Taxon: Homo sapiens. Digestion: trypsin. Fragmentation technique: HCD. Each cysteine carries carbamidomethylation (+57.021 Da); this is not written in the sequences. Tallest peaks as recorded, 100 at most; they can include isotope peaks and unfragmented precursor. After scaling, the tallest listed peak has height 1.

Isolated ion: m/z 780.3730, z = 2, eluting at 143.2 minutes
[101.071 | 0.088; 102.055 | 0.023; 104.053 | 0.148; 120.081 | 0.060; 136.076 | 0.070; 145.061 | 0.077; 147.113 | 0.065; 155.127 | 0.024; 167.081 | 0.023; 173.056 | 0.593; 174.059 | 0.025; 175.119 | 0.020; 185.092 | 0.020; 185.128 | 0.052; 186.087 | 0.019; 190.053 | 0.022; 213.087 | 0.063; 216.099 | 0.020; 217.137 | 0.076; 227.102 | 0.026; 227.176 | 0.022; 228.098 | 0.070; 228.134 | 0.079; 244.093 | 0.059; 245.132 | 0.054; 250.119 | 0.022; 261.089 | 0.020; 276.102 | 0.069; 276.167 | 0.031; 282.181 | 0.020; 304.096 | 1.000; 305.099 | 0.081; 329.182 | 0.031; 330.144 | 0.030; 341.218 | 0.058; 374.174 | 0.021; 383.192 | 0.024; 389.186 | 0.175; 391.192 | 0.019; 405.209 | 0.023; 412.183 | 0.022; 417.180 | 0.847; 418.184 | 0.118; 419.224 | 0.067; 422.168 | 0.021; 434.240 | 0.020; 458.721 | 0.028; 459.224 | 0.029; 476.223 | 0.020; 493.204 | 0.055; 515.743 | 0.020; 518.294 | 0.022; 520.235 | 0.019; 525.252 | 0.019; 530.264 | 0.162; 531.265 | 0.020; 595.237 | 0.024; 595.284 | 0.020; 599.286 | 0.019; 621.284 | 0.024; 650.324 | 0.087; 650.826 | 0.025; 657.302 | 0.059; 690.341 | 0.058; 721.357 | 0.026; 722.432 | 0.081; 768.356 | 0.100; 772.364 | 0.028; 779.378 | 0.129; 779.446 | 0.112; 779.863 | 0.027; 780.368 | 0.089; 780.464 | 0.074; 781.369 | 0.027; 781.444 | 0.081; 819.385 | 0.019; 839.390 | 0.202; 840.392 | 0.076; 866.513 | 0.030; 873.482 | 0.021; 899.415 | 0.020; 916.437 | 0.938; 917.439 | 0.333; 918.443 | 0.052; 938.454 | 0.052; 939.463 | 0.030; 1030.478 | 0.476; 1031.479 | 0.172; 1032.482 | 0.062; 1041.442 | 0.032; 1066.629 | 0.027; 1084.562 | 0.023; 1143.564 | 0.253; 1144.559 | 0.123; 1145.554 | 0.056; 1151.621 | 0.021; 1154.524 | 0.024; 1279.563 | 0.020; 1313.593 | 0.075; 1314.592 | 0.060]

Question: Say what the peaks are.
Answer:
y1 +K	147.113
y4 +NSA	419.224
y5 +V	518.294
y7 +GD	690.341
y8 +E	819.385
y9 +P	916.437
y9++	458.721
y10 +N	1030.478
y10++	515.743
y11 +L	1143.564
b1 +(carb)-E	173.056
b2 +M	304.096
b3 +I	417.180
b4 +L	530.264
y9-NH3	899.415
a1	145.061
a2	276.102
a3	389.186
precursor++	780.368
int MI-CO	217.137
int PE	227.102
int IL	227.176
int LN	228.134
int MI	245.132
int ILN	341.218
E immonium	102.055
M immonium	104.053
b1 M+1	174.059
b2 M+1	305.099
b3 M+1	418.184
y9++ M+1	459.224
b4 M+1	531.265
y9 M+1	917.439
y9 M+2	918.443
y10 M+1	1031.479
y10 M+2	1032.482
y11 M+1	1144.559
y11 M+2	1145.554

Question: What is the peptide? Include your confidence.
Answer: (carb)-EMILNPEGDVNSAK [confident, 99%]

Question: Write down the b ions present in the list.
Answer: b1, b2, b3 and b4.

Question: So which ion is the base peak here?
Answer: You are looking at b2 at m/z 304.096, which corresponds to the first 2 residues (EM), charge 1+.

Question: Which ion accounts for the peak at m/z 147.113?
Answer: m/z 147.113 is due to y1, that is, the last residue (K), charge 1+.